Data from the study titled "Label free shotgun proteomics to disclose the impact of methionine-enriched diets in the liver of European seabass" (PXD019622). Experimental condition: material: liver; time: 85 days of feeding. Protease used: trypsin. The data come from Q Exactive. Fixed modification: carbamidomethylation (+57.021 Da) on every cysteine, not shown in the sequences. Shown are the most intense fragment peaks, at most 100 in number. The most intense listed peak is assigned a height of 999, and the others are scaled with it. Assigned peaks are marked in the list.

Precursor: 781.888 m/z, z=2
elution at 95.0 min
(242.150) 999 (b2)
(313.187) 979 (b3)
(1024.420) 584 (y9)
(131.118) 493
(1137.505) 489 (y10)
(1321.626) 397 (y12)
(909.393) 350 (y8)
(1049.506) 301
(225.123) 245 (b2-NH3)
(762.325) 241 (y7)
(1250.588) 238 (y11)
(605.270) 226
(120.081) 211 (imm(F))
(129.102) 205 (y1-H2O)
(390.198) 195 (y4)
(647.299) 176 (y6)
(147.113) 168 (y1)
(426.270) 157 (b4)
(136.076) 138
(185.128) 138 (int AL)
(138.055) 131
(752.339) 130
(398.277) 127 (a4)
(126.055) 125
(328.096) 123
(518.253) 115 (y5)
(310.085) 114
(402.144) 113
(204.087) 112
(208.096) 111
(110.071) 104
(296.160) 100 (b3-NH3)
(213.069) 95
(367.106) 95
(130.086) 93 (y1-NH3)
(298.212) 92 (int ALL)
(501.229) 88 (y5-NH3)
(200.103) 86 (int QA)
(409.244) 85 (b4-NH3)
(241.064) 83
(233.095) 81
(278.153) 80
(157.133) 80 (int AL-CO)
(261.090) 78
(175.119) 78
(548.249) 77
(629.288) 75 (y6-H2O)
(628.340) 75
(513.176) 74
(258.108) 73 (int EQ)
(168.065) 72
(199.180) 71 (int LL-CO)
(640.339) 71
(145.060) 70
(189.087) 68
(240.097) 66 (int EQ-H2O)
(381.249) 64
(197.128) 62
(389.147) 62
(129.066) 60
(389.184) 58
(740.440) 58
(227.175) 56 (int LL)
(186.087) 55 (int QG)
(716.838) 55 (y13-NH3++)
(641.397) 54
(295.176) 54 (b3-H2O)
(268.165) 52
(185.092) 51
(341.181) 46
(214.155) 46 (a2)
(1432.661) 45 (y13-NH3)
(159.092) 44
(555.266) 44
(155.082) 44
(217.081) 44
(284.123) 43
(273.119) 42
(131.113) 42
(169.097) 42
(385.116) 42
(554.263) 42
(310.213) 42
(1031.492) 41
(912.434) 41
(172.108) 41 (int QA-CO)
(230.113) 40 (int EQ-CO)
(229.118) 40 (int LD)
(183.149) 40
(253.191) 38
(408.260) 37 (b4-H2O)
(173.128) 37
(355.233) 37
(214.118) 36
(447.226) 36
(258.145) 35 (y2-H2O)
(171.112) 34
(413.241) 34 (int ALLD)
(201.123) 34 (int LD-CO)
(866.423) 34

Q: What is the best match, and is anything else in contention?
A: LQALLDFDEQGGEK [99%]